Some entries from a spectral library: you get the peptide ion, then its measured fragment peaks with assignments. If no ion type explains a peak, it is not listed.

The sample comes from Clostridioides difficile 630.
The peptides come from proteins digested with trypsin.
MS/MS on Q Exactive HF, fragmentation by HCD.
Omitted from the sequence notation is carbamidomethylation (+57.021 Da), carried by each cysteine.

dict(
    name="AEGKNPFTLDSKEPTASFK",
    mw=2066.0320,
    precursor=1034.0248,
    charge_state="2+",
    mz=[129.103,147.114,173.092,186.124,201.086,294.182,300.167,368.193,381.216,386.203,452.253,482.236,483.220,500.247,574.290,650.351,744.365,761.374,779.398,784.407,832.915,841.421,845.411,905.468,907.486,924.968,933.985,958.499,994.528,1025.016,1025.502,1073.527,1109.549,1222.641,1323.688,1417.694,1470.752,1549.796,1567.804,1681.848],
    ab=[56,6,8,75,10,10,10,9,21,19,7,30,28,100,4,74,10,9,19,20,5,19,8,5,8,4,18,12,43,17,28,12,31,25,27,12,13,9,99,19],
    ion=["y1-H2O","y1","a2","int. GK","b2","y2","int. GKN","b4-H2O","y3","b4","y4","b5-H2O","b5-NH3","b5","int. PFTLD","y6","b7","y7-H2O","y7","y14++","y15-NH3++","y15++","b8","y16++","y8","y17-H2O++","y17++","b9","y9","parent-H2O++","parent-NH3++","b10","y10","y11","y12","b13","y13","y14-H2O","y14","y15"]
)
Est. probability: 99%

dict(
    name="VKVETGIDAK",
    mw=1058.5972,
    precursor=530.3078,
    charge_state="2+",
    mz=[129.103,130.087,147.113,200.139,211.145,218.150,228.171,286.141,327.240,333.178,387.189,480.772,503.285,604.331,715.360,733.375,814.433,832.442,842.471],
    ab=[100,5,9,6,3,21,12,1,6,9,5,9,4,12,4,16,2,40,2],
    ion=["y1-H2O","y1-NH3","y1","y2-H2O","b2-NH3","y2","b2","int. GID","b3","y3","int. VETG","y9++","y5","y6","y7-H2O","y7","y8-H2O","y8","b8"]
)
Est. probability: 99%